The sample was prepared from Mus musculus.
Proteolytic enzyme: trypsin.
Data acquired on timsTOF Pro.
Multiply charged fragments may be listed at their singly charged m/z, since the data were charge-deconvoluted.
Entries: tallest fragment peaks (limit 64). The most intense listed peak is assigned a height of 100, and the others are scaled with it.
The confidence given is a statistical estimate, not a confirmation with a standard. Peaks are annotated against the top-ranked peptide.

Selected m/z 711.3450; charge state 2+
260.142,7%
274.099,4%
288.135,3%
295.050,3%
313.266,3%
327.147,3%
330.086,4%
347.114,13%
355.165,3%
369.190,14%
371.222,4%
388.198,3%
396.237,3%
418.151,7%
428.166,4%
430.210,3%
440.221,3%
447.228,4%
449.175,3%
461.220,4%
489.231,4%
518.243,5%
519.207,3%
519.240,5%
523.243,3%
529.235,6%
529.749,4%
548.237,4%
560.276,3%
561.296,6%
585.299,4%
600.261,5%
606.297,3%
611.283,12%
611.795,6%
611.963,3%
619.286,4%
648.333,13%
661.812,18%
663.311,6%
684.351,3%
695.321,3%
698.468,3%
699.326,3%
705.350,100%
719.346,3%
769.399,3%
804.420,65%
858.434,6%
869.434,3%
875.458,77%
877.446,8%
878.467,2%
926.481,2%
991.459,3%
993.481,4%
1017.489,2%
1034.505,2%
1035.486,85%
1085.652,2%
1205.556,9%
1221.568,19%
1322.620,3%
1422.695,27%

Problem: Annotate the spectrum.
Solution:
561.296 → y4
648.333 → y5
705.350 → y6
804.420 → y7
875.458 → y8
1035.486 → y9
518.243 → y9(2+)
1221.568 → y10
611.283 → y10(2+)
1322.620 → y11
661.812 → y11(2+)
858.434 → y8-17
1017.489 → y9-18
369.190 → b3-18
600.261 → b5-18
699.326 → b6-18
288.135 → internal TW
418.151 → internal WC(+57.02)A

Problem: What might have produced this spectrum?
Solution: VTWC(+57.02)AVGSEEKR
Confidence in the match: 0.99